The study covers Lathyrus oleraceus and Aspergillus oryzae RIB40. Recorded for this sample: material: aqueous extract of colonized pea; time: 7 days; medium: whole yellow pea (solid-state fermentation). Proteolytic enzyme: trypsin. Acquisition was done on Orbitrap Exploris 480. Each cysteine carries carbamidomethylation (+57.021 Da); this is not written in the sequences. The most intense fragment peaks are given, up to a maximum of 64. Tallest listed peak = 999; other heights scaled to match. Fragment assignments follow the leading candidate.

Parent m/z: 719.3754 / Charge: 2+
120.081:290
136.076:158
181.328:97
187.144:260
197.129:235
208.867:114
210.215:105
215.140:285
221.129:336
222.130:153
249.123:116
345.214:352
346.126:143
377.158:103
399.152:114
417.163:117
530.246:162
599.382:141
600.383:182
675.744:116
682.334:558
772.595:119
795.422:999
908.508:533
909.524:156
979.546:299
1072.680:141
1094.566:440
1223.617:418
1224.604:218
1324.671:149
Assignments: y6 = 795.422 | y5 = 682.334 | y7 = 908.508 | y9 = 1094.566 | y10 = 1223.617 | y8 = 979.546 | imm. F = 120.081 | b2 = 215.140 | a2 = 187.144 | b2-18 = 197.129 | b5 = 530.246 | y11 = 1324.671 | int(TED) = 346.126 | int(TEDA) = 417.163
Sequences that fit:
* LTEDAILCSFLR	near certain
Bonds covered: 7 of 11 | From protein: DNA, SC023 (AO090023000743, Q2UGR6) | Position in protein: 239-250 | Taxon: Aspergillus oryzae | Residues the ladder does not order: C8-R12